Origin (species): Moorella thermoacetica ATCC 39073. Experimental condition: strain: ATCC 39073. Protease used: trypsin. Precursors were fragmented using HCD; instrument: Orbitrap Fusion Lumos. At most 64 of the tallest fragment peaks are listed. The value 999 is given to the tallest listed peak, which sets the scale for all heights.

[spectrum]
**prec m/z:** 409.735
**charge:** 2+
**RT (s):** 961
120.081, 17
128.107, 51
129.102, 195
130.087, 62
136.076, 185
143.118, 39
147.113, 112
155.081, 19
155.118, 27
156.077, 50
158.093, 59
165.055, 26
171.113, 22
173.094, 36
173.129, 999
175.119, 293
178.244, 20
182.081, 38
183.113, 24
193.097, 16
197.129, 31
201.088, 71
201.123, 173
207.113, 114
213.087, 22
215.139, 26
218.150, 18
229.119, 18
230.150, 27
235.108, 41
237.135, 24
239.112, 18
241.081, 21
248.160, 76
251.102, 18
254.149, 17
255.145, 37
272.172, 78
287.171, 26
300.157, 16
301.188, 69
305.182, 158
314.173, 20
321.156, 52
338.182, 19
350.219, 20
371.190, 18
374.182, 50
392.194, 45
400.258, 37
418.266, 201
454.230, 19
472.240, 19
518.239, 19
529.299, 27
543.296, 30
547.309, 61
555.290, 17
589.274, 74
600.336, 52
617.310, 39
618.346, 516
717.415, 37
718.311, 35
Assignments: 173.129 = a2, 618.346 = y6, 418.266 = y4, 129.102 = y1-H2O, 201.123 = b2, 305.182 = y3, 147.113 = y1, 248.160 = y2, 201.088 = int(AE), 130.087 = y1-NH3, 547.309 = y5, 600.336 = y6-H2O, 143.118 = int(VA-CO), 717.415 = y7, 400.258 = y4-H2O, 173.094 = int(AE-CO), 230.150 = y2-H2O, 529.299 = y5-H2O, 287.171 = y3-H2O, 183.113 = b2-H2O, 171.113 = int(VA), 314.173 = int(AEL), 371.190 = int(AELG), 254.149 = b3-H2O, 300.157 = int(VAE)
Interpretation: TVAELGTK (0.99)
PTMs: none; Elemental formula: C35H63N9O13; Share of listed intensity explained: 63%; Precursor neutral mass: 817.455 Da; Order not shown by the fragments: none